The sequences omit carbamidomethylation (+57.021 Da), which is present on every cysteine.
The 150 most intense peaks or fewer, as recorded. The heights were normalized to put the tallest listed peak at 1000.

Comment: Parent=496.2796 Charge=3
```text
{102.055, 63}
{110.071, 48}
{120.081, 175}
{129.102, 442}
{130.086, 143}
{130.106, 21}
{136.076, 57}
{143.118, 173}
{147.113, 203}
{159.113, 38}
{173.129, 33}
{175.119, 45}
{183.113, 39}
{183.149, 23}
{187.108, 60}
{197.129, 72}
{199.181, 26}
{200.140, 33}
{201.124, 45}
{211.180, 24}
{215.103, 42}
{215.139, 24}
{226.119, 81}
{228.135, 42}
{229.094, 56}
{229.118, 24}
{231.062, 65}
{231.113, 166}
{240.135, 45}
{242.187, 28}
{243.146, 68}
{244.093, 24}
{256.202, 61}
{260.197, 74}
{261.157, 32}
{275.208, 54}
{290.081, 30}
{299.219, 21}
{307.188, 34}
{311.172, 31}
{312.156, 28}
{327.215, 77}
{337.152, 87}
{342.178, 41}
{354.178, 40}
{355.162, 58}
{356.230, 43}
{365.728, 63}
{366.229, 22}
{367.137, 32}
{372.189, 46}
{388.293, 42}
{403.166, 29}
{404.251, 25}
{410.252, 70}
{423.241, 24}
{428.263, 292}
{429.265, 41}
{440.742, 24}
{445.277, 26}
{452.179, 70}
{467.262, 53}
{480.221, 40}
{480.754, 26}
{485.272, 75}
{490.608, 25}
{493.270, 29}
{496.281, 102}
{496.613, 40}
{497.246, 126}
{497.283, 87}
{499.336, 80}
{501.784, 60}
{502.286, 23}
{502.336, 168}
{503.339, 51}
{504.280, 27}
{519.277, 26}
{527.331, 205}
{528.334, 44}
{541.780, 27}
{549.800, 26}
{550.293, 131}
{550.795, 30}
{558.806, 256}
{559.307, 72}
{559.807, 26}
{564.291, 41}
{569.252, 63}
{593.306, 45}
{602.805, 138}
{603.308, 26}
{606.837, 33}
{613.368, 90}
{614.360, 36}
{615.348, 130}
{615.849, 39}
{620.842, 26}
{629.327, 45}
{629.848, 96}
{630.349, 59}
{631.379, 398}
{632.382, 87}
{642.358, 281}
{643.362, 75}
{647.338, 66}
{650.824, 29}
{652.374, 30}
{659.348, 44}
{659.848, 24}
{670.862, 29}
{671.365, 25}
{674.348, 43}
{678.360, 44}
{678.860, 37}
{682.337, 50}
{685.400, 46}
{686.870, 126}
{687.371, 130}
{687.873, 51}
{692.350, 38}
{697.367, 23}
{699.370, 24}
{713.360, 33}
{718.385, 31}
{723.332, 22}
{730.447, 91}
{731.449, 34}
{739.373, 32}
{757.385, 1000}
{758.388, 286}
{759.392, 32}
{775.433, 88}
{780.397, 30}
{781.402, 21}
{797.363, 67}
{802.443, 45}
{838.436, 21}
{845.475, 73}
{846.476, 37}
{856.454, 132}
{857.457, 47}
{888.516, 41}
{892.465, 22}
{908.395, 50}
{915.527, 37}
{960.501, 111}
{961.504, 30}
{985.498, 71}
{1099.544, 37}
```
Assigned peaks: 102.055 (imm. E), 110.071 (imm. H), 129.102 (y(1)-H2O), 130.086 (y(1)-NH3), 130.106 (y(1)-H2O+i), 136.076 (imm. Y), 147.113 (y(1)), 242.187 (y(2)-H2O), 260.197 (y(2)), 307.188 (y(5)-H2O(2+)), 356.230 (NKI internal), 372.189 (b(6)(2+)), 388.293 (y(3)), 485.272 (IENK internal), 490.608 (prec-NH3(3+)), 496.281 (prec(3+)), 496.613 (prec(3+)+i), 502.336 (y(4)), 503.339 (y(4)+i), 613.368 (y(5)-H2O), 614.360 (y(5)-NH3), 631.379 (y(5)), 632.382 (y(5)+i), 670.862 (b(11)(2+)), 671.365 (b(11)(2+)+i), 678.360 (y(11)-H2O(2+)), 678.860 (y(11)-H2O(2+)+i), 687.371 (y(11)(2+)), 687.873 (y(11)(2+)+i), 838.436 (b(7)-H2O), 856.454 (b(7)), 857.457 (b(7)+i), 985.498 (b(8)), 1099.544 (b(9))
Assignment: IHYN(deam)TLIENKIK, confident
Mass error: -1.5 ppm; Backbone bonds with an ion: 7 of 11; Measured neutral mass: 1485.817 Da; Residues whose order the peaks leave open: H2-L6

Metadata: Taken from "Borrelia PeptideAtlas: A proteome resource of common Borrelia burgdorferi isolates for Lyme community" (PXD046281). This one is from Borreliella burgdorferi. Sample details: run type: fraction series; strain: B31-5A4; extract: total proteome, high pH reversed-phase fractionation; fraction: fraction 13.